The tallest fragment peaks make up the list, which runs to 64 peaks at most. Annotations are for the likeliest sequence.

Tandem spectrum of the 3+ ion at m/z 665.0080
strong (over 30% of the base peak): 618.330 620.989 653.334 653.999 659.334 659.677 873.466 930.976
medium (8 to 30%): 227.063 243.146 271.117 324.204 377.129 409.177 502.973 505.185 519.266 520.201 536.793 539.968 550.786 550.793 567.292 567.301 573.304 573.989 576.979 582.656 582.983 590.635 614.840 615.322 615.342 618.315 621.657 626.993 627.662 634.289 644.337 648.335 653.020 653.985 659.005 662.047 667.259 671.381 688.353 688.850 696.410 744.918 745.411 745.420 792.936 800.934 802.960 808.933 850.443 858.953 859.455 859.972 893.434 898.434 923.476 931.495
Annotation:
- 377.13: y3
- 505.19: y4
- 893.43: y7
- 688.35: y11++
- 858.95: y14++
- 923.48: y15++
- 519.27: b4
- 618.33: b5
- 550.79: b9++
- 614.84: b10++
- 671.38: b11++
- 744.92: b12++
- 808.93: b13++
- 873.47: b14++
- 930.98: b15++
- 792.94: y13-H2O++
- 850.44: y14-NH3++
- 659.01: parent-H2O+++
- 659.33: parent-NH3+++
- 615.34: b10++ isotope
- 688.85: y11++ isotope
- 745.42: b12++ isotope
- 859.46: y14++ isotope
Likeliest peptide: FENKVPEKQKLFQEDN
Estimated probability: 99%
PTMs: none; Elemental formula: C89H137N23O29; Precursor mass error: +3.5 ppm; Intensity explained: 45%; Bond coverage: 11 of 15; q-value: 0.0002; From protein: Cytochrome c oxidase subunit 7A2, mitochondrial (Cox7a2, P48771); Location: 24-39; Species: Mus musculus; Precursor neutral mass: 1992.002 Da; Order not shown by the fragments: N3-K4, P6-Q9

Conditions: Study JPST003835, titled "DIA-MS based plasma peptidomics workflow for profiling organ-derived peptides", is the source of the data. Species of origin: Mus musculus. Conditions of this sample: material: liver; extract: endogenous peptide extract. Which protease was used? None; the peptides were measured undigested. The instrument used was timsTOF HT.